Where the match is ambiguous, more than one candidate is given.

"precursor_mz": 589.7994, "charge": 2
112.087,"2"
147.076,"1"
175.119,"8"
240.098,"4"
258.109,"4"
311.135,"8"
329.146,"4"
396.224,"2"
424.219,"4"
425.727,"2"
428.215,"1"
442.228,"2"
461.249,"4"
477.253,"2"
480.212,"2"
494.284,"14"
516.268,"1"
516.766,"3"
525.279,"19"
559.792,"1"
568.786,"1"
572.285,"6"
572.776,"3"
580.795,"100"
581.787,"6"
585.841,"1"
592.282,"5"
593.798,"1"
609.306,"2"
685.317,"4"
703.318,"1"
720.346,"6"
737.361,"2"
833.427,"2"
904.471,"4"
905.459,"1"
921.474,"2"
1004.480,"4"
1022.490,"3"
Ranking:
#1 EQALQDYRR [99%]
Mods: none; Elemental formula: C49H79N17O17; Share of listed intensity explained: 86%; Stretches of unproven order: Y7-R8
Assignments: 175.12 y1; 494.28 y3; 609.31 y4; 425.73 y6++; 461.25 y7++; 525.28 y8++; 258.11 b2; 329.15 b3; 442.23 b4; 685.32 b6; 1004.48 b8; 477.25 y3-NH3; 592.28 y4-NH3; 720.35 y5-NH3; 833.43 y6-NH3; 904.47 y7-NH3; 516.27 y8-H2O++; 516.77 y8-NH3++; 240.10 b2-H2O; 311.14 b3-H2O; 424.22 b4-H2O; 580.80 prec-H2O++; 428.22 int. ALQD; 112.09 imm(R-NH3)

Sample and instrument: Experimental condition: run type: standard. Fragmentation used: HCD. Material: synthetic peptides.